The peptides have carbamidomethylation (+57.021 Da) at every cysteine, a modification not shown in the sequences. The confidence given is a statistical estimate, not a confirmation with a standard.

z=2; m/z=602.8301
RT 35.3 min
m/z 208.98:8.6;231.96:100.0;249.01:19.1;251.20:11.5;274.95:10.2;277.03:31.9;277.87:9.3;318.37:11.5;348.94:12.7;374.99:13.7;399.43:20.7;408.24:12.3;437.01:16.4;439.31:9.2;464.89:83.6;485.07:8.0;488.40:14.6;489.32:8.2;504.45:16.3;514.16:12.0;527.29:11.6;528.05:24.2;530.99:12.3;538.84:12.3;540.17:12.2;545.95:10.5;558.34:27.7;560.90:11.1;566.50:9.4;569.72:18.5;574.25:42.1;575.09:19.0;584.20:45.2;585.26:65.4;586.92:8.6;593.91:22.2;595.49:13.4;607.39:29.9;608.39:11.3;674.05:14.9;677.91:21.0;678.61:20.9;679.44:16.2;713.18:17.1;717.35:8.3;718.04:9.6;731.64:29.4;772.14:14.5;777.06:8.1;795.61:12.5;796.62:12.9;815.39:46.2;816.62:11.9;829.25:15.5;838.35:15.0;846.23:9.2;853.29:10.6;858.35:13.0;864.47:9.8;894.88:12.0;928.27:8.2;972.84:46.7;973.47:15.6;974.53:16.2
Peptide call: LYLHAFLDGR
Match probability: 70%
Competing matches: IYLHAFLDGR (confidence 25%)
Labelled peaks for the leading candidate:
ion	m/z
y2	231.96
a2	249.01
b2	277.03
y7 2+	408.24
y8 2+	464.89
b4	527.29
prec-H2O 2+	593.91
y5	607.39
y5 iso1	608.39
y7	815.39
b7	858.35
y8	928.27
b8	973.47

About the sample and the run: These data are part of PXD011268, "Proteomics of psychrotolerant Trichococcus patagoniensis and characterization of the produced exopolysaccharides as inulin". The biological source of the sample is Trichococcus patagoniensis. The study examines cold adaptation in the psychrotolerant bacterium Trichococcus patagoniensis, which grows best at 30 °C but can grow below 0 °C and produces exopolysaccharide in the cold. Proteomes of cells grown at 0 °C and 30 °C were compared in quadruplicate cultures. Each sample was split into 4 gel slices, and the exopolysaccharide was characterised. Recorded for this sample: strain: DSM 18806T; material: cells; treatment: growth at 0 °C; extract: French press lysate, in-gel tryptic digest; fraction: gel slice b. Digestion enzyme: trypsin. Instrument used: LTQ Orbitrap. Fragmentation used: CID. Fragment masses are of low resolution, good to about 0.5 m/z.